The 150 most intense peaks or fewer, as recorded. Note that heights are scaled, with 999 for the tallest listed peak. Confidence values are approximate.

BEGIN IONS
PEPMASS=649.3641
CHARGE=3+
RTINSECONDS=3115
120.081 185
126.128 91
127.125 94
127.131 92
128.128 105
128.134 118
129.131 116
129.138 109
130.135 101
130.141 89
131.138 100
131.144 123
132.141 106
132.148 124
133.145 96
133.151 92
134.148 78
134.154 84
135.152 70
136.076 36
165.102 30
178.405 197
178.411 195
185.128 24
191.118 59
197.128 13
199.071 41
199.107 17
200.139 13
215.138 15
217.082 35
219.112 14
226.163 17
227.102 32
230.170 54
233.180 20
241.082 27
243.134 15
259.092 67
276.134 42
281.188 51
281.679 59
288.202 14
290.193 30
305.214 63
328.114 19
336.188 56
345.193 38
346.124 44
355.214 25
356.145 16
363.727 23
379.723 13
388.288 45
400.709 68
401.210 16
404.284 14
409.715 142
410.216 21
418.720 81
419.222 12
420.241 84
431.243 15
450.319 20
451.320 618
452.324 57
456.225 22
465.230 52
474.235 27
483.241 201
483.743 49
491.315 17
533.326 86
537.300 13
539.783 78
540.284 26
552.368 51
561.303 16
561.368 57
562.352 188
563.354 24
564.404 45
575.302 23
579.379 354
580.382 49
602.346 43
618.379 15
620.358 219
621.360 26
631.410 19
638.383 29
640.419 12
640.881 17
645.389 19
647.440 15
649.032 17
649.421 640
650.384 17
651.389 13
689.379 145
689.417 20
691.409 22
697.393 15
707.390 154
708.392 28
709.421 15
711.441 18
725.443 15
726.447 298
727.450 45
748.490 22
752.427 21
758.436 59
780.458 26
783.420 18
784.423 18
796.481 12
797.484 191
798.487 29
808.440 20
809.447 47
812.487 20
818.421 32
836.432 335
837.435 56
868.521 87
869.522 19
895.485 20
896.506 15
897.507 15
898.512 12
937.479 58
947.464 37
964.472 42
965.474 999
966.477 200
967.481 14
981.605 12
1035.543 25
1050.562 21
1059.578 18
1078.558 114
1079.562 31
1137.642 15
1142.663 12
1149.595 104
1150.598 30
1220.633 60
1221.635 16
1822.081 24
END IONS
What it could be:
1. [TMTpro]-DLSSEELAAFQK[TMTpro] (prob. 99%)
Molecular formula: C74[13C]14H142N16[15N]4O28
Calculated mass: 1945.0654 Da
Mass error: +2.6 ppm
Share of listed intensity explained: 71%
Residues whose order the peaks leave open: none
Peak assignments: 965.474 -> b(6), 451.320 -> y(1), 579.379 -> y(2), 836.432 -> b(5), 726.447 -> y(3), 620.358 -> b(3), 966.477 -> b(6) M+1, 797.484 -> y(4), 562.352 -> y(2)-NH3, 120.081 -> imm F, 707.390 -> b(4), 689.379 -> b(4)-H2O, 132.148 -> reporter ion, 131.144 -> reporter ion, 128.134 -> reporter ion, 129.131 -> reporter ion, 1078.558 -> b(7), 129.138 -> reporter ion, 132.141 -> reporter ion, 128.128 -> reporter ion, 1149.595 -> b(8), 130.135 -> reporter ion, 131.138 -> reporter ion, 133.145 -> reporter ion, 127.125 -> reporter ion, 127.131 -> reporter ion, 133.151 -> reporter ion, 126.128 -> reporter ion, 130.141 -> reporter ion, 868.521 -> y(5), 533.326 -> b(2), 420.241 -> b(1), 134.154 -> reporter ion, 134.148 -> reporter ion, 135.152 -> reporter ion, 259.092 -> int EE, 305.214 -> whole tag, 1220.633 -> b(9), 281.679 -> y(2)-NH3^2, 191.118 -> int AF-CO, 937.479 -> a(6), 561.368 -> y(2)-H2O, 452.324 -> y(1) M+1, 837.435 -> b(5) M+1, 580.382 -> y(2) M+1, 727.450 -> y(3) M+1, 346.124 -> int SEE, 602.346 -> b(3)-H2O, 276.134 -> int FQ, 199.071 -> int SE-H2O, 947.464 -> b(6)-H2O, 217.082 -> int SE, 818.421 -> b(5)-H2O, 1079.562 -> b(7) M+1, 1150.598 -> b(8) M+1, 290.193 -> y(2)^2, 798.487 -> y(4) M+1, 708.392 -> b(4) M+1, 241.082 -> int EE-H2O, 621.360 -> b(3) M+1, 780.458 -> y(4)-NH3, 355.214 -> y(3)-NH3^2, 185.128 -> int LA, 563.354 -> y(2)-NH3 M+1, 363.727 -> y(3)^2, 1050.562 -> a(7), 808.440 -> a(5), 328.114 -> int SEE-H2O, 869.522 -> y(5) M+1, 226.163 -> y(1)^2, 1221.635 -> b(9) M+1, 709.421 -> y(3)-NH3, 215.138 -> int EL-CO, 243.134 -> int EL, 967.481 -> b(6) M+2, 219.112 -> int AF, 981.605 -> y(6)

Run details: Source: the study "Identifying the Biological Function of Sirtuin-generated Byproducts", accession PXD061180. Organism(s): Homo sapiens. Sample details: strain: HCT116; material: cell lysate; extract: soluble fraction after 48-58 °C heat gradient; multiplexed treatments: water control, O-acetyl-ADP-ribose, ADP-ribose, nicotinamide, NAD, AMP (1 mM each). Enzyme: trypsin. Spectra were acquired by HCD fragmentation; the instrument was Orbitrap Fusion Lumos.